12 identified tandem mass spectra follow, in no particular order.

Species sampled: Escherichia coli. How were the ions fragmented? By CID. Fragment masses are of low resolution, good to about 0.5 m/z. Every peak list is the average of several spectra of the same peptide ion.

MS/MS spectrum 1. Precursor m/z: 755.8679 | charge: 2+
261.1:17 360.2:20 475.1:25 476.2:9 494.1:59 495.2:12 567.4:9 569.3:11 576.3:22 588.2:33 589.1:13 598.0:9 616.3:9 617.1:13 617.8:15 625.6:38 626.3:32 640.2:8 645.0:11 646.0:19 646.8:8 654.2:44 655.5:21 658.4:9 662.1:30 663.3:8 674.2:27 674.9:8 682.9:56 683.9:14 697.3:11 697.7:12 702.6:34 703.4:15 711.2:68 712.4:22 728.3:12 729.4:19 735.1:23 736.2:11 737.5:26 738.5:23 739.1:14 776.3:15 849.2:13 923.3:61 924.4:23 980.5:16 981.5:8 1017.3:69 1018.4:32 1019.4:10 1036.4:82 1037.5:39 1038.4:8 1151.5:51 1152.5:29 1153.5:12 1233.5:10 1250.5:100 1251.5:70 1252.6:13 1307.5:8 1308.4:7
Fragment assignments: 261.1 (y4), 360.2 (y5), 475.1 (y6), 494.1 (b5), 495.2 (b5+i), 576.3 (b11²⁺), 588.2 (y7), 589.1 (y7+i), 625.6 (b12²⁺), 654.2 (b13²⁺), 662.1 (b7), 682.9 (b14²⁺), 711.2 (b15²⁺), 776.3 (b8), 849.2 (y9), 923.3 (b9), 924.4 (b9+i), 1017.3 (y11), 1018.4 (y11+i), 1036.4 (b10), 1037.5 (b10+i), 1151.5 (b11), 1152.5 (b11+i), 1233.5 (b12-NH3), 1250.5 (b12), 1251.5 (b12+i), 1307.5 (b13), 1308.4 (b13+i)
Ranking:
1) LHGGEPANFLDVGGGA, 0.99
Cleavages seen: 10 of 15

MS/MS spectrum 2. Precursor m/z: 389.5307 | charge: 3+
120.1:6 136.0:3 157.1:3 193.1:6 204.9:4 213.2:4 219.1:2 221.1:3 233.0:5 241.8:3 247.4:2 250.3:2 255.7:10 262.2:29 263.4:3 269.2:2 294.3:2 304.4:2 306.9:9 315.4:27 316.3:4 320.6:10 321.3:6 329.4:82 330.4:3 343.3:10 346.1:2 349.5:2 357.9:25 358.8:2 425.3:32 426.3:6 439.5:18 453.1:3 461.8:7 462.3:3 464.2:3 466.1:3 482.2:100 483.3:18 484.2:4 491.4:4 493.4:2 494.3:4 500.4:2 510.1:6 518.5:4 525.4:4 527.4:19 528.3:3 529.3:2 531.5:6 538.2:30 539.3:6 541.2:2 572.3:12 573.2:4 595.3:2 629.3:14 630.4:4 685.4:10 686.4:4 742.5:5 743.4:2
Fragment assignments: 120.1 (immonium F), 262.2 (y2), 315.4 (y5²⁺), 343.3 (b6²⁺), 425.3 (y3), 426.3 (y3+i), 461.8 (y8²⁺), 482.2 (y4), 483.3 (y4+i), 527.4 (y9²⁺), 538.2 (b5), 539.3 (b5+i), 629.3 (y5), 630.4 (y5+i), 685.4 (b6), 686.4 (b6+i), 742.5 (b7), 743.4 (b7+i)
Ranking:
1) LMHGVFGYSR, 0.99
Cleavages seen: 6 of 9

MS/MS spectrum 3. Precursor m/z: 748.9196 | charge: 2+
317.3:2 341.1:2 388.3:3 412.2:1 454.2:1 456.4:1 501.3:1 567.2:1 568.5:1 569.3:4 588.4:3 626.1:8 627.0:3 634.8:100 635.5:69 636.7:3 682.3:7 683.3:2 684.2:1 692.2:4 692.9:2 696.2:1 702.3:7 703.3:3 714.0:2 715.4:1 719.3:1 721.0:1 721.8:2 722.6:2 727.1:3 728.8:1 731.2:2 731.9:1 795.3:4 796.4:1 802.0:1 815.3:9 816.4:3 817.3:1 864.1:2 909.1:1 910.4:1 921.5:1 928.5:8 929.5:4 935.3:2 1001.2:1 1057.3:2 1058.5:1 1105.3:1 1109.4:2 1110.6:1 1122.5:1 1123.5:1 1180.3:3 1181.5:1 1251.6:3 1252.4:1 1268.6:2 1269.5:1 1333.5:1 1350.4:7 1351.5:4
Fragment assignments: 317.3 (y3), 388.3 (y4), 569.3 (b5), 588.4 (y6), 634.8 (y12²⁺), 682.3 (b6), 683.3 (b6+i), 692.2 (y13²⁺), 702.3 (y7), 703.3 (y7+i), 795.3 (b7), 796.4 (b7+i), 815.3 (y8), 816.4 (y8+i), 928.5 (y9), 929.5 (y9+i), 1268.6 (y12), 1269.5 (y12+i)
Ranking:
1) IDPNELLNSLAAVK, 0.99
Cleavages seen: 8 of 13

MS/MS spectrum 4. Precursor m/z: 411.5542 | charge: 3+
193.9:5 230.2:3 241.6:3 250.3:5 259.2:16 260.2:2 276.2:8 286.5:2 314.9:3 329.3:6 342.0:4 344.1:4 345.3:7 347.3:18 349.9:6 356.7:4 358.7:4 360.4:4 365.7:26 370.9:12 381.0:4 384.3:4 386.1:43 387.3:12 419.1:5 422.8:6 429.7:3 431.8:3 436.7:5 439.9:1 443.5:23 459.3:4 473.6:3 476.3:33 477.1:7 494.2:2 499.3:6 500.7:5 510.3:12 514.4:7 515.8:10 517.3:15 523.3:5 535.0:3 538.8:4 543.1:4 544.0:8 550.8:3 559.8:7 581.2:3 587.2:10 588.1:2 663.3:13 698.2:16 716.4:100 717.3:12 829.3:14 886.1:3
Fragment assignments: 259.2 (y5²⁺ or y2-NH3), 276.2 (y2), 347.3 (y3), 358.7 (b7²⁺), 431.8 (y8²⁺), 443.5 (b9²⁺), 499.3 (y5-H2O), 517.3 (y5), 587.2 (b6), 588.1 (b6+i), 716.4 (b7), 717.3 (b7+i), 829.3 (b8)
Ranking:
1) LTGVSEELGATR, 0.99
Cleavages seen: 6 of 11

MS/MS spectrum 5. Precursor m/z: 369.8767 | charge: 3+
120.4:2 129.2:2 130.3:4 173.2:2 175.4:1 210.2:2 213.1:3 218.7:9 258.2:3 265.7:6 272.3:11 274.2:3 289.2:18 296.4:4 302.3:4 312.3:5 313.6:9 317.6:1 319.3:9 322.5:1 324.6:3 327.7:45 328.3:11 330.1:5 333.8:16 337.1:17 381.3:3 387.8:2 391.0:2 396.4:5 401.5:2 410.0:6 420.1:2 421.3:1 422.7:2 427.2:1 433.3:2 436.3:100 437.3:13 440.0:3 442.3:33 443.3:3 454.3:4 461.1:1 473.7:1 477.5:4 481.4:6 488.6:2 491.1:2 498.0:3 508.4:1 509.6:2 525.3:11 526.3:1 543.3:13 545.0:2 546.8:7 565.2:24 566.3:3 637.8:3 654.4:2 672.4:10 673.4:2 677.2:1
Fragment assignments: 218.7 (y3²⁺), 272.3 (b5²⁺), 289.2 (y2), 327.7 (b6-H2O²⁺), 333.8 (y5²⁺), 337.1 (b6²⁺), 436.3 (y3), 437.3 (y3+i), 442.3 (b4), 443.3 (b4+i), 525.3 (b5-H2O), 543.3 (b5), 565.2 (y4), 566.3 (y4+i), 672.4 (b6), 673.4 (b6+i)
Ranking:
1) KTVLTEFNR, 0.99
Cleavages seen: 4 of 8

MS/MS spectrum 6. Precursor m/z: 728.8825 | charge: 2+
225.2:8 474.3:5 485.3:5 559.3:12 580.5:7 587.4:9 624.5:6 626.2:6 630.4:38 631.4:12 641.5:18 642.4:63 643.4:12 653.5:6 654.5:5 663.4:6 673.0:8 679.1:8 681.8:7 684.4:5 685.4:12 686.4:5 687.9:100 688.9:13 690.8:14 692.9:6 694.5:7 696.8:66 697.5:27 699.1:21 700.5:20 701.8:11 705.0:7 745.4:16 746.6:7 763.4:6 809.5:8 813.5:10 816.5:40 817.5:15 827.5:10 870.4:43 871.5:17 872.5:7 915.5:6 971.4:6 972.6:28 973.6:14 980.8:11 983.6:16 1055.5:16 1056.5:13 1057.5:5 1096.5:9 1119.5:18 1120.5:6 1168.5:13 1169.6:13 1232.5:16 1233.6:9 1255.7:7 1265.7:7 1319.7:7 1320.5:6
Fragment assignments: 225.2 (b2), 485.3 (b4), 559.3 (y5), 630.4 (y6), 631.4 (y6+i), 684.4 (a7), 745.4 (y7), 746.6 (y7+i), 816.5 (y8), 817.5 (y8+i), 827.5 (b8), 870.4 (a9), 915.5 (y9), 972.6 (y10), 973.6 (y10+i), 1119.5 (y11), 1120.5 (y11+i), 1319.7 (y13), 1320.5 (y13+i)
Ranking:
1) HSLM(+15.99)GVADALAISR, 0.99
Cleavages seen: 9 of 13

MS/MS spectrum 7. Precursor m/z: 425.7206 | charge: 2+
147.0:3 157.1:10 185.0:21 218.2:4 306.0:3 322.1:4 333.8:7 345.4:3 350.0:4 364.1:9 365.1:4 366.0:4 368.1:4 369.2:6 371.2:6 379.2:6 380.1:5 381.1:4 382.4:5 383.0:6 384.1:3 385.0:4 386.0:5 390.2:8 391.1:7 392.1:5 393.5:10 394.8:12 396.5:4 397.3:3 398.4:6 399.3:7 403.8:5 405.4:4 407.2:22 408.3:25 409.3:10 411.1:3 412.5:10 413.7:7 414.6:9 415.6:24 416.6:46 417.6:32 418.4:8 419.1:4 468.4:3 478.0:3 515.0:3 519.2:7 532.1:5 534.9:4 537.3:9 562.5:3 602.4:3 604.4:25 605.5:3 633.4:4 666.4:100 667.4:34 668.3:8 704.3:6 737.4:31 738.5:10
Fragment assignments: 147.0 (y1), 157.1 (a2), 185.0 (b2), 218.2 (y2), 390.2 (y4), 416.6 (p-H2O²⁺), 519.2 (y5-H2O), 537.3 (y5), 633.4 (b6), 666.4 (y6), 667.4 (y6+i), 704.3 (b7), 737.4 (y7), 738.5 (y7+i)
Ranking:
1) IAEM(+15.99)TAAK, 0.99
Cleavages seen: 6 of 7

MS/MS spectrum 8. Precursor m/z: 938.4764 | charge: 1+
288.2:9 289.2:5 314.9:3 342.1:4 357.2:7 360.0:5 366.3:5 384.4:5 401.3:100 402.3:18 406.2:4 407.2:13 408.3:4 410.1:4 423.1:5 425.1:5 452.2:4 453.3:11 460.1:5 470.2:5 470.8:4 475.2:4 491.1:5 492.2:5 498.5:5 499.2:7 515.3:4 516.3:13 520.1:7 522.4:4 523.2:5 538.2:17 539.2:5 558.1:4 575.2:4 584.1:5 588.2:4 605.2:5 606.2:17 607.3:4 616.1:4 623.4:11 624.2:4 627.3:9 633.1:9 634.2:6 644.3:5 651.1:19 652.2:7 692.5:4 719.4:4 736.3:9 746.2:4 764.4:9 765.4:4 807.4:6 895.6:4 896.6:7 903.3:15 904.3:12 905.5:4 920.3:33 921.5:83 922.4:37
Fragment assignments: 288.2 (y2), 401.3 (y3), 402.3 (y3+i), 516.3 (y4), 538.2 (b4), 539.2 (b4+i), 627.3 (y5-NH3), 736.3 (a6), 764.4 (b6), 765.4 (b6+i), 921.5 (p-NH3)
Ranking:
1) MYQDLIR, 0.99
Cleavages seen: 4 of 6

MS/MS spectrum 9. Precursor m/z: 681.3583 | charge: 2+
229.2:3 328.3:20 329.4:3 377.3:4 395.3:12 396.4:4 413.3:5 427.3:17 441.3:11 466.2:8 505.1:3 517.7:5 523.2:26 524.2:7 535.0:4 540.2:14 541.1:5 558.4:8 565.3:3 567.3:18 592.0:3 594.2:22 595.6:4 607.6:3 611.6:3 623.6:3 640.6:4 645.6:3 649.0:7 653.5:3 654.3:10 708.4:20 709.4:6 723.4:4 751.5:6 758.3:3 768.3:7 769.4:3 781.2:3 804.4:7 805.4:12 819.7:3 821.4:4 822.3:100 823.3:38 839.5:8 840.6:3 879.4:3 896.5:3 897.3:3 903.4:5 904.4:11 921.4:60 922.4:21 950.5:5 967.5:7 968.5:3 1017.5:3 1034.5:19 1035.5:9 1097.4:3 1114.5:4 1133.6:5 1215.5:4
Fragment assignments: 229.2 (b2), 328.3 (b3), 395.3 (y3), 396.4 (y3+i), 413.3 (a4), 441.3 (b4), 466.2 (y4), 517.7 (y10²⁺), 523.2 (y5), 524.2 (y5+i), 540.2 (b5), 541.1 (b5+i), 567.3 (y11²⁺), 594.2 (y6), 654.3 (b6), 708.4 (y7), 709.4 (y7+i), 751.5 (b7-NH3), 768.3 (b7), 769.4 (b7+i), 804.4 (y8-H2O), 805.4 (y8-NH3), 821.4 (b8-H2O), 822.3 (y8), 823.3 (y8+i), 839.5 (b8), 840.6 (b8+i), 879.4 (b9-NH3), 896.5 (b9), 903.4 (y9-H2O), 904.4 (y9-NH3), 921.4 (y9), 922.4 (y9+i), 950.5 (b10-NH3), 967.5 (b10), 968.5 (b10+i), 1017.5 (y10-NH3), 1034.5 (y10), 1035.5 (y10+i), 1097.4 (b11-NH3), 1114.5 (b11), 1133.6 (y11), 1215.5 (b12)
Ranking:
1) IDVLVNNAGAM(+15.99)TK, 0.99
Cleavages seen: 11 of 12

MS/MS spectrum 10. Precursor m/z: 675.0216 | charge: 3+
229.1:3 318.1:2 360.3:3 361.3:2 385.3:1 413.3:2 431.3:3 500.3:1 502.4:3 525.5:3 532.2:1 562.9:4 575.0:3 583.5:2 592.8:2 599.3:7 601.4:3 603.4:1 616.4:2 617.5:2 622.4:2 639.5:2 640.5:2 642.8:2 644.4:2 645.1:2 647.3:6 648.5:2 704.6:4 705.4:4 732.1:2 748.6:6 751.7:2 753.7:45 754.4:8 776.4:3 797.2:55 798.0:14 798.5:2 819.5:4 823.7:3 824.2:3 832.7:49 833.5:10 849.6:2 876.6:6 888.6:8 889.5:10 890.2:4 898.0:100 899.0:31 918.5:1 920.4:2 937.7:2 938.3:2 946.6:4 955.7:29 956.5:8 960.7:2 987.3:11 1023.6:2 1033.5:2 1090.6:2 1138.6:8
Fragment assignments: 229.1 (b2), 360.3 (b3), 431.3 (b4), 525.5 (y8²⁺), 575.0 (y9²⁺), 647.3 (y5), 753.7 (y12²⁺), 797.2 (y13²⁺), 832.7 (y14²⁺), 898.0 (y15²⁺), 955.7 (y16²⁺)
Ranking:
1) IDMASPFIVMRDPVLYR, 0.99
Cleavages seen: 8 of 16

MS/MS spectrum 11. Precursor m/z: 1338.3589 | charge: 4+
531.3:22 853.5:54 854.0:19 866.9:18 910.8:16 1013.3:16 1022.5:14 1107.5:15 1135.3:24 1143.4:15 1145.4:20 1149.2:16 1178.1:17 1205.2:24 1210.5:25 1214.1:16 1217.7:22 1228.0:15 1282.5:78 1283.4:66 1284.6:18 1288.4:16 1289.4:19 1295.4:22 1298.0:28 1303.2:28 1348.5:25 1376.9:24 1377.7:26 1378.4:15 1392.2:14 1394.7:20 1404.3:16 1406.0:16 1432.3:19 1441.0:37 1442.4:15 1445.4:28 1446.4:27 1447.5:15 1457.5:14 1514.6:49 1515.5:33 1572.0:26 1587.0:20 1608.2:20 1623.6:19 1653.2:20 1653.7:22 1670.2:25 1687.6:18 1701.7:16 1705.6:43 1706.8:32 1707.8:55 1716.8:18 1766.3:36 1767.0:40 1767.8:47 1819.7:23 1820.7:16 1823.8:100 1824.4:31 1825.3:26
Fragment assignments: 531.3 (y4), 853.5 (y14²⁺), 1013.3 (y8), 1135.3 (b20²⁺), 1145.4 (b10), 1178.1 (b33³⁺), 1289.4 (y10), 1376.9 (b25²⁺), 1377.7 (a12), 1441.0 (b27²⁺), 1514.6 (b28²⁺), 1653.2 (b31²⁺), 1705.6 (y14), 1766.3 (b33²⁺), 1819.7 (y15), 1820.7 (y15+i), 1823.8 (b34²⁺)
Ranking:
1) LGWSQYHDTGFINNNGPTHENQLGAGAFGGYQVNPYVGFEM(+15.99)GYDWLGR, 0.90
Cleavages seen: 11 of 47

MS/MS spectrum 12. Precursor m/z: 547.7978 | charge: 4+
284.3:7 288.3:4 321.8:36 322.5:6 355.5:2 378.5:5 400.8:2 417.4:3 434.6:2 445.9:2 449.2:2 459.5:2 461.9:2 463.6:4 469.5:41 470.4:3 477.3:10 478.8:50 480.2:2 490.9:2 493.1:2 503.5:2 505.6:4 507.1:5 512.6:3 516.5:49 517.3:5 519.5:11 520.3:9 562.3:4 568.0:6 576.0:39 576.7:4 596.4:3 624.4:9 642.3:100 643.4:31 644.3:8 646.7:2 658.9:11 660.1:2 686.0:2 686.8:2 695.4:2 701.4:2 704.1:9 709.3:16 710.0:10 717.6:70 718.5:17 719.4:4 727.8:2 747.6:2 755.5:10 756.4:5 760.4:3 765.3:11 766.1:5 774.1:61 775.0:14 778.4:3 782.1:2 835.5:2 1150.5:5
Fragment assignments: 288.3 (y2), 321.8 (y5²⁺), 417.4 (y3), 576.0 (b10²⁺), 624.4 (b11²⁺ or y5-H2O), 642.3 (y5), 643.4 (y5+i), 717.6 (b12²⁺), 755.5 (y6), 756.4 (y6+i), 774.1 (b13²⁺), 778.4 (b7-NH3), 1150.5 (b10)
Ranking:
1) M(+15.99)IIGNIHNLQPWLPQELR, 0.90
Cleavages seen: 5 of 17